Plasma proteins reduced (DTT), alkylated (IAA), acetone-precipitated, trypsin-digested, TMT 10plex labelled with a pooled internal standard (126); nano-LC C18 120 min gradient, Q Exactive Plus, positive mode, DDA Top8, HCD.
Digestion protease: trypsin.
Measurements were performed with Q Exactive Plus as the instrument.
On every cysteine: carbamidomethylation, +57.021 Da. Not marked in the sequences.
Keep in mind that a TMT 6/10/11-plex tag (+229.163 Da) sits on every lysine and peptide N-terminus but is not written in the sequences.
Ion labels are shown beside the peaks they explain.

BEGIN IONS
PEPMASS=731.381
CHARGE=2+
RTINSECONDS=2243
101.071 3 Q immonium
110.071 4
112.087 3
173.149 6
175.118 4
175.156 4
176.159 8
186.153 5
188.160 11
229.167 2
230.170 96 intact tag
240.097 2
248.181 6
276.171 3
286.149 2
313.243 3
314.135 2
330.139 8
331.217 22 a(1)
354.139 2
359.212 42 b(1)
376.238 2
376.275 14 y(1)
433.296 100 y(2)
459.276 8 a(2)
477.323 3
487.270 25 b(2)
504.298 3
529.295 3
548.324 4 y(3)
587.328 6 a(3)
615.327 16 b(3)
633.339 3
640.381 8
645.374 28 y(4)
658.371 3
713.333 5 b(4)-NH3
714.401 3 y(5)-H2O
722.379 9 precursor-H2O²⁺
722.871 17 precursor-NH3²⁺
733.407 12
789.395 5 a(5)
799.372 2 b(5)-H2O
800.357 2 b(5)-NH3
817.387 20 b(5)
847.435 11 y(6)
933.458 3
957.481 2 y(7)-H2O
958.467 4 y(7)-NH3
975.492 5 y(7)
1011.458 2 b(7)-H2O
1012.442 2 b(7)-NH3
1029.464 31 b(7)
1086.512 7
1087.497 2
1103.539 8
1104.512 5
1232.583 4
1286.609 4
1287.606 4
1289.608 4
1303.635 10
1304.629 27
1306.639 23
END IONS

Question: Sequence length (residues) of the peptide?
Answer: It contains 9 residues.

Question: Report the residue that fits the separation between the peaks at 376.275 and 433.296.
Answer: Taking the difference yields 57.021, in agreement with glycine (G), residue mass 57.021.

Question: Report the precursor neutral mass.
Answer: By the relation M = (m/z − 1.00728) × 2, M is 1460.747 Da.

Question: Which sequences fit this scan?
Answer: {"EQQDSPDGK": "99%"}

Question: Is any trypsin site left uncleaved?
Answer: No missed sites.

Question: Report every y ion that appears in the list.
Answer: y1, y2, y3, y4, y6 and y7.

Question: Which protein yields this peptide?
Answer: Alpha-2-antiplasmin (SERPINF2, P28800), residues 447 to 455.